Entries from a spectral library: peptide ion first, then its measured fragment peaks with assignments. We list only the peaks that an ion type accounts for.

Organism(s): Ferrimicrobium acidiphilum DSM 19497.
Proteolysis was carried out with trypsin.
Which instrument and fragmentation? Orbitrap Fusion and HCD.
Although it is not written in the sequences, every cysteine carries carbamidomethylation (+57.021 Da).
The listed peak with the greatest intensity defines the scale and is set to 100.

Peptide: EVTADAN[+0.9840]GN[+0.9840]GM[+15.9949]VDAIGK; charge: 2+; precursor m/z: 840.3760
145.098 14 internal-TA-28
173.092 20 internal-TA
201.124 48 a2
204.134 63 y2
211.107 20 b2-18
229.119 36 b2
288.119 61 internal-TAD
312.156 58 b3-18
317.221 18 y3
330.164 18 b3
383.195 28 b4-18
388.258 25 y4
498.220 19 b5-18
503.285 28 y5
806.398 17 y8
978.456 60 y10
1093.484 100 y11
1100.524 26 y12-64
1146.518 16 y12-18
1164.521 58 y12
1215.551 26 y13-64
1216.548 30 y13-64 M+1
1279.554 67 y13
1280.552 72 y13 M+1
1350.593 39 y14
1451.628 29 y15
Confidence in the match: almost certain